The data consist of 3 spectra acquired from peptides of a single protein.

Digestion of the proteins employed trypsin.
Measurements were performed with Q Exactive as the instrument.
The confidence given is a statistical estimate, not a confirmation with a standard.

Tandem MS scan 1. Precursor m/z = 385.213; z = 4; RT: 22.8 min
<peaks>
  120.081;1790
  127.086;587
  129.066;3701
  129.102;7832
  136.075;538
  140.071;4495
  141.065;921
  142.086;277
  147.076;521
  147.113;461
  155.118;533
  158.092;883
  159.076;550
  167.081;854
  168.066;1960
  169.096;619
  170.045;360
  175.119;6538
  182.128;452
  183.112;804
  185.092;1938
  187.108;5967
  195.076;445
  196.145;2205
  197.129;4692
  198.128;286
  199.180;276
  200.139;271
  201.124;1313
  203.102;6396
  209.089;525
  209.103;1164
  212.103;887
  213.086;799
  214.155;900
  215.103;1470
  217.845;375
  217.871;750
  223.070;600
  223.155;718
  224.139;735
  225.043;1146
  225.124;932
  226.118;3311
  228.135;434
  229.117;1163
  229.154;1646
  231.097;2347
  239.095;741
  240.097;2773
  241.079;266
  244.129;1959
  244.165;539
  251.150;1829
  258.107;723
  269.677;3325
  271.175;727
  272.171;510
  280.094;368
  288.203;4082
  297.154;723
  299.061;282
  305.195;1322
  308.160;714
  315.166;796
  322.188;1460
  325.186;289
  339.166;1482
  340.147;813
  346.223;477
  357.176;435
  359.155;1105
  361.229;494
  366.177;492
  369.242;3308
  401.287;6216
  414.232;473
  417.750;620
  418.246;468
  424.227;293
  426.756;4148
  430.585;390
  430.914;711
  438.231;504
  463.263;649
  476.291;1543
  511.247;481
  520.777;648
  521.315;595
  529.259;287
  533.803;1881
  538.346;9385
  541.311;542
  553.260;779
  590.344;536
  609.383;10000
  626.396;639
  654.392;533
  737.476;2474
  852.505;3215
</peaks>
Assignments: 158.09 -> y1-NH3+ | 175.12 -> y1+ | 187.11 -> internal-DV-CO | 200.14 -> internal-KA | 201.12 -> internal-LD-CO | 203.10 -> a2+ | 209.10 -> internal-AH | 213.09 -> b2-H2O+ | 215.10 -> internal-DV | 223.16 -> internal-HL-CO | 229.12 -> internal-LD | 231.10 -> b2+ | 240.10 -> internal-EQ-H2O | 244.13 -> internal-DK | 251.15 -> internal-HL | 258.11 -> internal-EQ | 269.68 -> y4++ | 271.18 -> y2-NH3+ | 288.20 -> y2+ | 305.20 -> y5++ | 315.17 -> internal-DKA | 322.19 -> internal-AHL | 357.18 -> internal-QLD | 359.16 -> b3+ | 369.24 -> y6++ | 401.29 -> y3+ | 414.23 -> internal-VDKA | 417.75 -> y7-H2O++ | 418.25 -> y7-NH3++ | 426.76 -> y7++ | 476.29 -> y8++ | 521.32 -> y4-NH3+ | 533.80 -> y9++ | 538.35 -> y4+ | 590.34 -> y10++ | 609.38 -> y5+ | 737.48 -> y6+ | 852.51 -> y7+
Shortlist:
* TEQLDVDKAHLLR (99%)

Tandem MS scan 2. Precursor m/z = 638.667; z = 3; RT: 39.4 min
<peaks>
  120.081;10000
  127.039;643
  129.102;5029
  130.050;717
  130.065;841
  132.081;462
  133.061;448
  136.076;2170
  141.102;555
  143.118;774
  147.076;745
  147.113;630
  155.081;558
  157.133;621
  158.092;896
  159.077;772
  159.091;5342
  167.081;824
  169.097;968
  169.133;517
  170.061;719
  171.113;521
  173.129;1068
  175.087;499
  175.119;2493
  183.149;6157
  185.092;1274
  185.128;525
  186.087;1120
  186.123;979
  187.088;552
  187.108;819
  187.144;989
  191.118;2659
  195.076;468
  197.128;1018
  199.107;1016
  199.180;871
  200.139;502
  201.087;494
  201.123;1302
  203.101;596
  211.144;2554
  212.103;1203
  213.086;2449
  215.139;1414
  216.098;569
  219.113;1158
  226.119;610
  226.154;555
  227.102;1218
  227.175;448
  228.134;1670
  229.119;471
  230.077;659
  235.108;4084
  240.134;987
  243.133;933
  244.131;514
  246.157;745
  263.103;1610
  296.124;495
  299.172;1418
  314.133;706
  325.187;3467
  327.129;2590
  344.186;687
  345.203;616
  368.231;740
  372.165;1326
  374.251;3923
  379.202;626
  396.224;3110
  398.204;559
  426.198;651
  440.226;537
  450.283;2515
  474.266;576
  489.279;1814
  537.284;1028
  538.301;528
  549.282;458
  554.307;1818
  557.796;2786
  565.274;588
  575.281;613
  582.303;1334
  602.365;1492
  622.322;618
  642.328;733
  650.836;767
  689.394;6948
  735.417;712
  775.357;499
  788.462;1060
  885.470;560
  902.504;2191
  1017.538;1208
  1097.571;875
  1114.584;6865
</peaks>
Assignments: 120.08 -> F immonium | 158.09 -> y1-NH3+ | 159.09 -> W immonium | 175.12 -> y1+ | 191.12 -> a2+ | 219.11 -> b2+ | 246.16 -> y2+ | 299.17 -> internal-LNA | 325.19 -> internal-PLN | 327.13 -> internal-PDN | 345.20 -> y6++ | 372.17 -> internal-NAW | 374.25 -> y3+ | 396.22 -> internal-APLN | 426.20 -> internal-PDNV | 489.28 -> y4+ | 549.28 -> y10-NH3++ | 557.80 -> y10++ | 582.30 -> internal-PLNAW | 602.37 -> y5+ | 642.33 -> y11-NH3++ | 650.84 -> y11++ | 689.39 -> y6+ | 788.46 -> y7+ | 885.47 -> y8-NH3+ | 902.50 -> y8+ | 1017.54 -> y9+ | 1097.57 -> y10-NH3+ | 1114.58 -> y10+
Shortlist:
* FAPLNAWPDNVSLDKAR (99%)

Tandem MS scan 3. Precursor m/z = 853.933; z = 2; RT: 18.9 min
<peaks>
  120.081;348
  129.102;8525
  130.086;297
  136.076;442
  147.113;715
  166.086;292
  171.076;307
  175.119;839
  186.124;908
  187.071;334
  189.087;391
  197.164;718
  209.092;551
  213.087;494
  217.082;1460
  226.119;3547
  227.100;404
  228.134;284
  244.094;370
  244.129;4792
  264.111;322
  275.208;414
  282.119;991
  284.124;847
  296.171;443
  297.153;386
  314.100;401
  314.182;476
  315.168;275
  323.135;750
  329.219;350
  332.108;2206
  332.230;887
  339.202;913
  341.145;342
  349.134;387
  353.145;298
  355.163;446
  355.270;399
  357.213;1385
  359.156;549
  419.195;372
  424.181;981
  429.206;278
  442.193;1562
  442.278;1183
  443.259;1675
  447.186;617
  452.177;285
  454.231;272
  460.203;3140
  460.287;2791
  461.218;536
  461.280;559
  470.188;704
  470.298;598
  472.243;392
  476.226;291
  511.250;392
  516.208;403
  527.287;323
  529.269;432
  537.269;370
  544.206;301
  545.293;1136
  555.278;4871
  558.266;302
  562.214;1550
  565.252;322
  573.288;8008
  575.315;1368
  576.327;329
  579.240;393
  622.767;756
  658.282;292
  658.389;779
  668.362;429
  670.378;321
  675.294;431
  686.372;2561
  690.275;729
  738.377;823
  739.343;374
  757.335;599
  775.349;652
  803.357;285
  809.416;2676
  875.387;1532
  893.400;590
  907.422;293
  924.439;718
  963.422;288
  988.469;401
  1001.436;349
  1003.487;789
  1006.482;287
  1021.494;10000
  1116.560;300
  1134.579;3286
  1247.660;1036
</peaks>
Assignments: 129.10 -> y1-H2O+ | 130.09 -> y1-NH3+ | 136.08 -> Y immonium | 147.11 -> y1+ | 186.12 -> internal-GK | 187.07 -> internal-DA | 189.09 -> a2+ | 213.09 -> internal-PD | 217.08 -> b2+ | 244.09 -> internal-DQ | 244.13 -> internal-DK | 275.21 -> y2+ | 284.12 -> internal-PDA | 314.10 -> b3-H2O+ | 314.18 -> internal-QGK | 332.11 -> b3+ | 332.23 -> y3+ | 355.27 -> internal-KII | 357.21 -> internal-DKI | 359.16 -> internal-DDK | 429.21 -> internal-DQGK | 442.19 -> b4-H2O+ | 442.28 -> y4-H2O+ | 443.26 -> y4-NH3+ | 447.19 -> internal-PDAY | 460.20 -> b4+ | 460.29 -> y4+ | 470.30 -> internal-DKII | 472.24 -> internal-DDKI | 511.25 -> y9++ | 545.29 -> a5+ | 555.28 -> b5-H2O+ | 558.27 -> b10-NH3++ | 562.21 -> internal-PDAYD | 573.29 -> b5+ | 575.32 -> y5+ | 668.36 -> b6-H2O+ | 686.37 -> b6+ | 690.28 -> internal-PDAYDQ | 738.38 -> y6+ | 809.42 -> y7+ | 907.42 -> y8-NH3+ | 924.44 -> y8+ | 1003.49 -> y9-H2O+ | 1021.49 -> y9+ | 1116.56 -> y10-H2O+ | 1134.58 -> y10+ | 1247.66 -> y11+
Shortlist:
* TDDKIIPDAYDQGKK (99%)

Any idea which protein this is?
Catalase-peroxidase (katG, A0A177E2R1, Alternaria alternata).

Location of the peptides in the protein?
FAPLNAWPDNVSLDKAR (115-131), TDDKIIPDAYDQGKK (370-384), TEQLDVDKAHLLR (609-621).

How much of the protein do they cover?
Coverage: 45 of 760 residues, 6%.